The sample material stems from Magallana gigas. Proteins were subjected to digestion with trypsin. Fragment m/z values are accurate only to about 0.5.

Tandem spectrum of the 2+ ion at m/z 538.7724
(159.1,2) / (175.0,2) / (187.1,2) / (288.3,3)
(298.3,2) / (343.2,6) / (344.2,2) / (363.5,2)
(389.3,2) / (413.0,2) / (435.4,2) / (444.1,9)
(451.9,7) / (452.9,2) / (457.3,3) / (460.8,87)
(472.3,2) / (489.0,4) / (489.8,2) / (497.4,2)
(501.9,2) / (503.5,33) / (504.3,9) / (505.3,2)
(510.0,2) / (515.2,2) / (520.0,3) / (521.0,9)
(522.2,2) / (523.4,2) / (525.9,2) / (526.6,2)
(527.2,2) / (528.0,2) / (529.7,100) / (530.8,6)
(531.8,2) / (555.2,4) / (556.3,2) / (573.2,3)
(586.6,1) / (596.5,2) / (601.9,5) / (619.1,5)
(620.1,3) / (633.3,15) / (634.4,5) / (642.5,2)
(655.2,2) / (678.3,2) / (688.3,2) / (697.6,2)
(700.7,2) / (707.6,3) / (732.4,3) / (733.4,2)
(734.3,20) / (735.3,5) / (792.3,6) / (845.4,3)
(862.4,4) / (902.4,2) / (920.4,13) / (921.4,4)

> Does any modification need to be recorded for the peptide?
The answer is no.

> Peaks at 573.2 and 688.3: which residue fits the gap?
The difference is 115.1, which corresponds to aspartate (D), residue mass 115.0.

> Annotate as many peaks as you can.
288.3 = y2, 389.3 = y3, 504.3 = y4, 633.3 = y5, 734.3 = y6, 920.4 = y7, 460.8 = y7²⁺, 343.2 = b3, 444.1 = b4, 573.2 = b5, 688.3 = b6, 555.2 = b5-H2O, 529.7 = precursor-H2O²⁺, 505.3 = y4+i, 556.3 = b5-H2O+i, 634.4 = y5+i, 735.3 = y6+i, 921.4 = y7+i

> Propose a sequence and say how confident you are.
GVWTEDTLR (99%)

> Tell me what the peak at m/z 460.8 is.
The peak at m/z 460.8 comes from y7²⁺, that is, the last 7 residues (WTEDTLR), charge 2+.

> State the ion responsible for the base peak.
At m/z 529.7: precursor-H2O²⁺, corresponding to the whole peptide after loss of water.